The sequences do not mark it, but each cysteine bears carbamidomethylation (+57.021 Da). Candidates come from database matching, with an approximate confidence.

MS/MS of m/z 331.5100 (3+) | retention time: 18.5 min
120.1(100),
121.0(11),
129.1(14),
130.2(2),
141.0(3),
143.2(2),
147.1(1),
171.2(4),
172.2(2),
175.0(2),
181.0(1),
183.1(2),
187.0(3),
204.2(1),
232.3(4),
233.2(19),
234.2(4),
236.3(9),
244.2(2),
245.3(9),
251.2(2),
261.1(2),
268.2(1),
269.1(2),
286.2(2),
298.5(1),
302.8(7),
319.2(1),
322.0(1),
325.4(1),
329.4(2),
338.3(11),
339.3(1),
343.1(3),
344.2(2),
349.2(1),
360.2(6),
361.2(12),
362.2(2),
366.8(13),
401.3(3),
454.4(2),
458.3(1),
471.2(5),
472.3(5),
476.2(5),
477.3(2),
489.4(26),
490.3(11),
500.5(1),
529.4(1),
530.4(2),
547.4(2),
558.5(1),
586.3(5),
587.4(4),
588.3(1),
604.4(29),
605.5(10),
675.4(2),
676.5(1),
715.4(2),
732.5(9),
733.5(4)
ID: FLGADERGK 0.99
Modifications: none; Molecular formula: C43H69N13O14; Theoretical neutral mass: 991.5087 Da; Precursor mass error: -0.5 ppm; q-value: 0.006; From protein: Polyribonucleotide nucleotidyltransferase (pnp, A9W8P8); Location: 677-685; Taxon: Methylorubrum extorquens; Neutral mass: 991.508 Da; Order taken from the database: F1-L2, R7-K9
What each peak is:
120.1  imm. F
129.1  y1-H2O
233.2  a2
236.3  y4-H2O 2+
245.3  y4 2+ or y7 3+
261.1  b2
302.8  y5 2+
338.3  y6 2+
360.2  y3
366.8  y7 2+
489.4  y4
490.3  y4 13C
604.4  y5
605.5  y5 13C
732.5  y7
733.5  y7 13C

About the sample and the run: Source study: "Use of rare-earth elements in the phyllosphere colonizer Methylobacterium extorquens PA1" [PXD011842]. The sample analysed here came from Methylorubrum extorquens PA1. For digestion, trypsin was used. Acquisition details: instrument Orbitrap Fusion, fragmentation HCD. Fragment m/z values are accurate only to about 0.5.